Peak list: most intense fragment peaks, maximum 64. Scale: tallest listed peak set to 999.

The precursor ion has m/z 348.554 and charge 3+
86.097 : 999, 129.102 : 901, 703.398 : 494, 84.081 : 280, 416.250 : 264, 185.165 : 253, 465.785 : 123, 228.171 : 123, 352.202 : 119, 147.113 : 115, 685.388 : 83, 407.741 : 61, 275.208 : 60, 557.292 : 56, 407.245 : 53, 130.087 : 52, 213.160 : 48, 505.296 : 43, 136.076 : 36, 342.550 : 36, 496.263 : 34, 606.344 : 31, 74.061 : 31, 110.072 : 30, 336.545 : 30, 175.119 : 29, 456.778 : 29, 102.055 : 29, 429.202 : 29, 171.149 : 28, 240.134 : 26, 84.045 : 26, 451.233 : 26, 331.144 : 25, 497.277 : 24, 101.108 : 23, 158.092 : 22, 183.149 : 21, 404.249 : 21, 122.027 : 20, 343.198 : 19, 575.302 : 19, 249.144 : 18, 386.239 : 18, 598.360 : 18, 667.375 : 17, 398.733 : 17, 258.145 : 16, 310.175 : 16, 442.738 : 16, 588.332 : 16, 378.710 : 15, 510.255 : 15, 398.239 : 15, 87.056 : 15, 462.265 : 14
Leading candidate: LVKPTTEKK
Assignment confidence: 0.99
Alternative assignments: none close
Elemental formula: C47H86N12O14 | Calculated monoisotopic mass: 1042.6386 Da | Share of listed intensity explained: 89% | Protein match: Ubiquitin-like modifier-activating enzyme 6 (UBA6, A0AVT1) | Protein positions: 1012-1020 | Species: Homo sapiens | Precursor neutral mass: 1042.640 Da | Residues whose order the peaks leave open: none
Assignments:
86.097  imm(L/I)
129.102  y1-H2O
703.398  y6
84.081  imm(K-NH3)
416.250  y7++
185.165  a2
465.785  y8++
228.171  internal-VK
352.202  y6++
147.113  y1
685.388  y6-H2O
407.741  y7-NH3++
275.208  y2
557.292  internal-PTTEK
407.245  y7-H2O++
130.087  y1-NH3
213.160  b2
505.296  y4
342.550  precursor-H2O+++
606.344  y5
74.061  y1++
456.778  y8-H2O++
102.055  imm(E)
240.134  internal-EK-H2O
84.045  imm(E-H2O)
101.108  imm(K)
404.249  y3
343.198  y6-H2O++
386.239  y3-H2O
258.145  internal-EK
588.332  y5-H2O

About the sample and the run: The sample was obtained from Homo sapiens. Sample details: material: glioblastoma cell line cells. Fragmentation was done with HCD.